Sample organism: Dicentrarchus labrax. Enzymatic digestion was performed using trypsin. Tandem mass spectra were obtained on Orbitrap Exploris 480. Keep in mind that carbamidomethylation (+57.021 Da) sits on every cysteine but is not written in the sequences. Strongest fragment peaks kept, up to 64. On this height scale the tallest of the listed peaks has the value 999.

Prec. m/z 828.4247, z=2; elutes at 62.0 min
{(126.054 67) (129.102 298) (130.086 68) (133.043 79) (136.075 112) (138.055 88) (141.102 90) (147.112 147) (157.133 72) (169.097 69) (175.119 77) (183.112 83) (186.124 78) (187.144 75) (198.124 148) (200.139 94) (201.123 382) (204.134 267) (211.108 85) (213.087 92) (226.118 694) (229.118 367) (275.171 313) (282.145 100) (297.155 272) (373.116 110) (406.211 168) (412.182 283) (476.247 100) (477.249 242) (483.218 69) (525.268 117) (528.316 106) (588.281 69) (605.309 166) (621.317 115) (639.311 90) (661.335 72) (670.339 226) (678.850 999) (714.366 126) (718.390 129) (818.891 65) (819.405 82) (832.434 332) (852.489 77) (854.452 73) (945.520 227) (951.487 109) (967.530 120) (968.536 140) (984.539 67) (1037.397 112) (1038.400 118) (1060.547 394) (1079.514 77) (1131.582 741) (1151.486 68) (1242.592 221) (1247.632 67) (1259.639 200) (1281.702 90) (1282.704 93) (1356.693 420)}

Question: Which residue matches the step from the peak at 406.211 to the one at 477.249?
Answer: Difference 71.038, in line with alanine (A) (residue mass 71.037).

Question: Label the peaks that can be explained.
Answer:
| m/z | ion |
|---|---|
| 129.102 | y_1-H2O |
| 130.086 | y_1-NH3 |
| 141.102 | internal-AP-CO |
| 147.112 | y_1 |
| 169.097 | internal-AP |
| 186.124 | y_2-H2O |
| 198.124 | internal-PQ-CO |
| 201.123 | a_2 |
| 204.134 | y_2 |
| 211.108 | b_2-H2O |
| 226.118 | internal-PQ |
| 229.118 | b_2 |
| 275.171 | y_3 |
| 282.145 | b_3-H2O |
| 297.155 | internal-APQ |
| 406.211 | y_4 |
| 412.182 | internal-PQAD |
| 477.249 | y_5 |
| 525.268 | b_5 |
| 588.281 | y_6-NH3 |
| 605.309 | y_6 |
| 621.317 | y_12-H2O²⁺ |
| 639.311 | internal-PQADIN |
| 670.339 | y_13-NH3²⁺ |
| 678.850 | y_13²⁺ |
| 714.366 | y_14²⁺ |
| 718.390 | y_7 |
| 832.434 | y_8 |
| 945.520 | y_9 |
| 1060.547 | y_10 |
| 1131.582 | y_11 |
| 1259.639 | y_12 |
| 1356.693 | y_13 |

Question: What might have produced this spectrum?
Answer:
1) EVAPQADINLQAMAGK 99%

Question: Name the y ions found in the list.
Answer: y1, y2, y3, y4, y5, y6, y7, y8, y9, y10, y11, y12, y13 and y14.